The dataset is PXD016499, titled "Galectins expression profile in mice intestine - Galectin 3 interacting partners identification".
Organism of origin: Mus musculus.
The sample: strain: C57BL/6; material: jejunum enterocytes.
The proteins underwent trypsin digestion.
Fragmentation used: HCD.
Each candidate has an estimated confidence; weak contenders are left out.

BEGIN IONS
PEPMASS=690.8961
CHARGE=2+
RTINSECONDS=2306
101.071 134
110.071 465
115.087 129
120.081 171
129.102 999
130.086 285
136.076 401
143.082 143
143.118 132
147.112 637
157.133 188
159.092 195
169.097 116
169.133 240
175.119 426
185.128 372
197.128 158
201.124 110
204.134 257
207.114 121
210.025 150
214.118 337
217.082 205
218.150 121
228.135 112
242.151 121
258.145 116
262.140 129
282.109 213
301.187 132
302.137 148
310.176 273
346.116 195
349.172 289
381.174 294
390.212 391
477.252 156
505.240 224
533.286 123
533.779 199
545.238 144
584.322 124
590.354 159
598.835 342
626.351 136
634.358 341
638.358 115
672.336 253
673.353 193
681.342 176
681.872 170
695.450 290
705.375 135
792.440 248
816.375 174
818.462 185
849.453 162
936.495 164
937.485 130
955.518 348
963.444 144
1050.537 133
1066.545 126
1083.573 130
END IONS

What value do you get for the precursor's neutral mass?
From (m/z − 1.00728) × 2 we get 1379.778 Da.

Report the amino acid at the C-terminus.
Lysine [K].

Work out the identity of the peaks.
y1+ +K (147.112), y2+ +D (262.140), y3+ +S (349.172), y5+ +KI (590.354), y6+ +D (705.375), y7+ +L (818.462), y8+ +H (955.518), y9+ +Q (1083.573), y10++ +I (598.835), y11++ +A (634.358), b2+ +IA (185.128), y1-H2O+ (129.102), y1-NH3+ (130.086), y9-NH3+ (1066.545), y9-H2O++ (533.286), y9-NH3++ (533.779), a2+ (157.133), imm Q (101.071), imm H (110.071)

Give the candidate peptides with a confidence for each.
IAIQHLDKISDK - 99%

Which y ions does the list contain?
y1, y2, y3, y5, y6, y7, y8, y9, y10 and y11.

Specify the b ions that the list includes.
b2.

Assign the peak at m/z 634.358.
Peak m/z 634.358 -> y11++: the last 11 residues (AIQHLDKISDK), charge 2+.